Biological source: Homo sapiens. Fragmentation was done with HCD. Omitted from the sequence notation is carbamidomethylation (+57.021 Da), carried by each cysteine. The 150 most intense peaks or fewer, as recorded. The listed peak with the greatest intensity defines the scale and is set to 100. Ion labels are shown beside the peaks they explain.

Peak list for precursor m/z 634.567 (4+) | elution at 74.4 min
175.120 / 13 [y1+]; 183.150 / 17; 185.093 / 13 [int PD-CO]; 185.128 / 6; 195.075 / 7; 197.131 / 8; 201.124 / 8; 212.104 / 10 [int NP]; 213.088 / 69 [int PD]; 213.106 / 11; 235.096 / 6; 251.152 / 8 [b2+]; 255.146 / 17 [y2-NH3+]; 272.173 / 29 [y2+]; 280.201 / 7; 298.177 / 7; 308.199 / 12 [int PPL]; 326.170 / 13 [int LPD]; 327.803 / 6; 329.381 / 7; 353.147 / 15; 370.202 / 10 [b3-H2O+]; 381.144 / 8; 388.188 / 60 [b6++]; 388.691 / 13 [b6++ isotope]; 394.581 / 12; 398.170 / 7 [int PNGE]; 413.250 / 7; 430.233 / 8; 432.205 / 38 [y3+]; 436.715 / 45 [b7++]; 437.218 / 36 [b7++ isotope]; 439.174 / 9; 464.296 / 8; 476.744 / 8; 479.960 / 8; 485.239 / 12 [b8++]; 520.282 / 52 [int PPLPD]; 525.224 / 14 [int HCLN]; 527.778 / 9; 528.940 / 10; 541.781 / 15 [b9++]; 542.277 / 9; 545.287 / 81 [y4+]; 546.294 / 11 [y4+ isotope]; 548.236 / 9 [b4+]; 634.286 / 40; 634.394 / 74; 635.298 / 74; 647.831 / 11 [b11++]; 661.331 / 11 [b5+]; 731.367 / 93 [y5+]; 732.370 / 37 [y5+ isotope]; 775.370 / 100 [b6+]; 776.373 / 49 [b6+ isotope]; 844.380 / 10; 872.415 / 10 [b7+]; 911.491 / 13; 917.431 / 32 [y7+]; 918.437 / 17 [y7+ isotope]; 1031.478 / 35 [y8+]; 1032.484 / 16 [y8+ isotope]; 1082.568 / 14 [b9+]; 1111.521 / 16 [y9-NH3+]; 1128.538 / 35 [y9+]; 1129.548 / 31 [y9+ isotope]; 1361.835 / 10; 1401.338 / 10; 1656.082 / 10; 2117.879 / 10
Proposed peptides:
1. HIHCLNPPLPDIPNGEWLCPR (prob. 0.99)
Chemical formula: C113H171N33O30S2 | Monoisotopic mass: 2534.2311 Da | Explained intensity: 71% | Backbone bonds with an ion: 16 of 20 | Source protein: Chromodomain-helicase-DNA-binding protein 3 (CHD3, Q12873) | Organism: Homo sapiens | Precursor neutral mass: 2534.239 Da